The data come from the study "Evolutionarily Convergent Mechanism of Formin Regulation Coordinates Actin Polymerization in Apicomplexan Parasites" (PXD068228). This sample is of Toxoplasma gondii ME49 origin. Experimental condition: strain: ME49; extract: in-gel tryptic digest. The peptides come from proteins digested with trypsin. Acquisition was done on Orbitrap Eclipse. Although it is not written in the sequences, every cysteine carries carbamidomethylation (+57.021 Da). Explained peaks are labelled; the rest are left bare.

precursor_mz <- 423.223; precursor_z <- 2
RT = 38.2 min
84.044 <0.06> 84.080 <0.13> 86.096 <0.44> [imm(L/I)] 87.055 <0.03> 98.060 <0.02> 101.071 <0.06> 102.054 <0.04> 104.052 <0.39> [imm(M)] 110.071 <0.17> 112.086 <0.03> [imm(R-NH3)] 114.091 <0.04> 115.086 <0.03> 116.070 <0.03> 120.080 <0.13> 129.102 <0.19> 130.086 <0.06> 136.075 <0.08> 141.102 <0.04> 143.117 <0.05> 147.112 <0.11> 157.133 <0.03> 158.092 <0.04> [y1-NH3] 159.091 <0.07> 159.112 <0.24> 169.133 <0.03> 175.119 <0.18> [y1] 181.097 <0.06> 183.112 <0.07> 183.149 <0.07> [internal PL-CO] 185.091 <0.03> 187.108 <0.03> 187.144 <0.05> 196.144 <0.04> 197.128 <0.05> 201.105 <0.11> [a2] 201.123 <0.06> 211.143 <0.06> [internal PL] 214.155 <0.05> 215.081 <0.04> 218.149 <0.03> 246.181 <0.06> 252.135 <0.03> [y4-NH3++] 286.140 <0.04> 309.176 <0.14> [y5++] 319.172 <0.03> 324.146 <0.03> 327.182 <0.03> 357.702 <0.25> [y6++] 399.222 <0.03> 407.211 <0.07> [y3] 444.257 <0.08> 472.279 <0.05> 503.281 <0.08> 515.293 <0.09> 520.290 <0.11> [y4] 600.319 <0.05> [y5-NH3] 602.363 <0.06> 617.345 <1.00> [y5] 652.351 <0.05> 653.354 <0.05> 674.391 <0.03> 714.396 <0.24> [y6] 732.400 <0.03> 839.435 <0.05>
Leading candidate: MPPLMTR
Conf.: 0.99
Modified residues: none
Calculated monoisotopic mass: 844.4299 Da
Matched intensity: 52%
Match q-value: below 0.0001
Neutral mass: 844.431 Da